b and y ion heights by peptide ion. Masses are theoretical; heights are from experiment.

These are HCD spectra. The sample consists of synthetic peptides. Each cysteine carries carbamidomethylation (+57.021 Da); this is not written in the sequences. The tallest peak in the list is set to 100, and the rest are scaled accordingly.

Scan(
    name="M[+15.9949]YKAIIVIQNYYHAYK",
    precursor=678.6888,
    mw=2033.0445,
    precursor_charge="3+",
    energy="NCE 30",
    peak_list=[(147.1128, 19, "y1"), (310.1761, 15, "y2"), (311.1060, 8, "b2"), (368.7068, 9, "b6^2"), (381.2133, 19, "y3"), (418.2409, 15, "b7^2"), (422.7030, 2, "y6^2"), (439.2010, 5, "b3"), (474.7830, 5, "b8^2"), (479.7245, 4, "y7^2"), (510.2381, 11, "b4"), (518.2722, 23, "y4"), (538.8123, 2, "b9^2"), (543.7538, 8, "y8^2"), (595.8337, 1, "b10^2"), (600.2958, 14, "y9^2"), (623.3221, 43, "b5"), (649.8300, 7, "y10^2"), (677.3654, 7, "b11^2"), (681.3355, 29, "y5"), (736.4062, 93, "b6"), (798.4327, 6, "y13^2"), (827.4265, 5, "b13^2"), (835.4746, 100, "b7"), (844.3988, 27, "y6"), (862.4802, 5, "y14^2"), (862.9451, 6, "b14^2"), (948.5587, 25, "b8"), (958.4418, 65, "y7"), (1086.5004, 48, "y8"), (1199.5844, 18, "y9"), (1298.6528, 3, "y10")]
)

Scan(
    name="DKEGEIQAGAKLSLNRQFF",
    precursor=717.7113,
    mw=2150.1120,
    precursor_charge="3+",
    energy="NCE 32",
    peak_list=[(166.0863, 14, "y1"), (244.1292, 49, "b2"), (313.1547, 7, "y2"), (373.1718, 44, "b3"), (400.6929, 4, "b7^2"), (430.1932, 6, "b4"), (441.2133, 1, "y3"), (464.7222, 3, "b9^2"), (500.2407, 1, "b10^2"), (512.7823, 2, "y8^2"), (559.2358, 12, "b5"), (564.2882, 2, "b11^2"), (576.8298, 15, "y9^2"), (597.3143, 7, "y4"), (612.3484, 8, "y10^2"), (620.8303, 8, "b12^2"), (640.8591, 7, "y11^2"), (664.3463, 3, "b13^2"), (672.3199, 11, "b6"), (676.3777, 18, "y12^2"), (711.3573, 23, "y5"), (740.4070, 18, "y13^2"), (796.9490, 34, "y14^2"), (800.3785, 7, "b7"), (824.4413, 23, "y6"), (855.9603, 2, "b16^2"), (861.4703, 8, "y15^2"), (871.4156, 5, "b8"), (889.9810, 90, "y16^2"), (911.4734, 85, "y7"), (919.9896, 2, "b17^2"), (928.4371, 6, "b9"), (954.5023, 100, "y17^2"), (993.5238, 2, "b18^2"), (999.4742, 15, "b10"), (1024.5575, 56, "y8"), (1127.5691, 3, "b11"), (1152.6523, 16, "y9"), (1223.6896, 5, "y10"), (1280.7109, 17, "y11"), (1351.7480, 10, "y12")]
)

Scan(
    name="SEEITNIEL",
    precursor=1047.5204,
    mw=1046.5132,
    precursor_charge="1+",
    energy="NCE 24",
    peak_list=[(346.1245, 5, "b3"), (459.2086, 10, "b4"), (488.2715, 8, "y4"), (560.2562, 8, "b5"), (589.3192, 14, "y5"), (674.2991, 28, "b6"), (702.4033, 4, "y6"), (787.3832, 100, "b7"), (916.4258, 29, "b8")]
)